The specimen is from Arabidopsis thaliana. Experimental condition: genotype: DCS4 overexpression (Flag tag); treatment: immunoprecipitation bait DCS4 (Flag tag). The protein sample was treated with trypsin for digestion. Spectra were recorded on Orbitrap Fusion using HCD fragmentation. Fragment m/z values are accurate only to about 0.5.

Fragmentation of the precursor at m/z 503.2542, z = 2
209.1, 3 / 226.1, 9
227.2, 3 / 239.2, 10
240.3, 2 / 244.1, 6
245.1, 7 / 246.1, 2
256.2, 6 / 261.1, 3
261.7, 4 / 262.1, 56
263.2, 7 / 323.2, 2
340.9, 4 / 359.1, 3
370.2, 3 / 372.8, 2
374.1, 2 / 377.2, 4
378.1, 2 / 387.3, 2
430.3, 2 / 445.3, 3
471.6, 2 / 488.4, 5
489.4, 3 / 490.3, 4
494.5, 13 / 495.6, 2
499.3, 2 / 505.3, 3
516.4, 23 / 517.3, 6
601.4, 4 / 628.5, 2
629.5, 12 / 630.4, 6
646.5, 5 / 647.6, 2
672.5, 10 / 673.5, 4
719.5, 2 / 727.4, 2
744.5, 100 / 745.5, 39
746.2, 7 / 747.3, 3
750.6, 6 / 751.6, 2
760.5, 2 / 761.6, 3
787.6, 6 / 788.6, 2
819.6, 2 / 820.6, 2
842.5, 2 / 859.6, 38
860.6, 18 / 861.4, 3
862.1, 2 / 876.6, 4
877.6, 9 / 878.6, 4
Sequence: VRMEIDDK
How sure: 99%
PTMs: none; Precursor error: -2.2 ppm; Explained intensity: 69%; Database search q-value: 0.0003; Neutral mass: 1004.494 Da; Residues whose order the peaks leave open: V1-R2
Marked peaks:
262.1,y2
377.2,y3
490.3,y4
750.6,y6
256.2,b2
387.3,b3
516.4,b4
629.5,b5
744.5,b6
859.6,b7
239.2,b2-NH3
370.2,b3-NH3
499.3,b4-NH3
727.4,b6-NH3
494.5,parent-H2O++
517.3,b4 M+1
630.4,b5 M+1
745.5,b6 M+1
751.6,y6 M+1
860.6,b7 M+1